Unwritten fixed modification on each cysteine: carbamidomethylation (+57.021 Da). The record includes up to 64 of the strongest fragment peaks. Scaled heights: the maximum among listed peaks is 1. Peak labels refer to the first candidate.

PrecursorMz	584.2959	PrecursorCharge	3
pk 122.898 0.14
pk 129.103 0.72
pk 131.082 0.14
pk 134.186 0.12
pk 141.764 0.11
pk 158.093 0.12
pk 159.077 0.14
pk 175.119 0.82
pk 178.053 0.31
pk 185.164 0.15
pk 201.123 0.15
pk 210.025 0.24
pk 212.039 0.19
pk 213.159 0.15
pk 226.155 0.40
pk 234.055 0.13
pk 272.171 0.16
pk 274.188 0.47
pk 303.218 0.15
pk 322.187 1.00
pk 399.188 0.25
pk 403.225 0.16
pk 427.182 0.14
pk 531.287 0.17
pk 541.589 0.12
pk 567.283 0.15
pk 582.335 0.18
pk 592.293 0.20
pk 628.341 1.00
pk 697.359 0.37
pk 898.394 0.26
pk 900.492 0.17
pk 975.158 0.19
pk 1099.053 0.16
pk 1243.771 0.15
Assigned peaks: y1-NH3+ 158.093 | y1+ 175.119 | y2+ 274.188 | a4+ 399.188 | b4+ 427.182 | y4+ 531.287 | y5+ 628.341 | b8+ 898.394
Ranked matches: {"(-17.03)-QSDLDERAPKPQEVR": 0.99}
Chemical formula: C73H119N23O27
Mass error: +0.7 ppm
Source protein: Uncharacterized protein (LtaPh_2808600, A0A640KKI8)
Organism: Leishmania tarentolae
Measured neutral mass: 1749.866 Da
Residues whose order the peaks leave open: Q1-L4, D5-A8, P9-K10, Q12-E13

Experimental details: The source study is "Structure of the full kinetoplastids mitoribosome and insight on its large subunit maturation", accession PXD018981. Organisms in this study: Leishmania tarentolae and Trypanosoma cruzi cruzi. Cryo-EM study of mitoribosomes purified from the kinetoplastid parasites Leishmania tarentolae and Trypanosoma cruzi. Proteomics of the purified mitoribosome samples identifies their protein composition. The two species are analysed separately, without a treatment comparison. Peptides were generated by digestion with trypsin. Spectra were acquired by HCD fragmentation; the instrument was Q Exactive.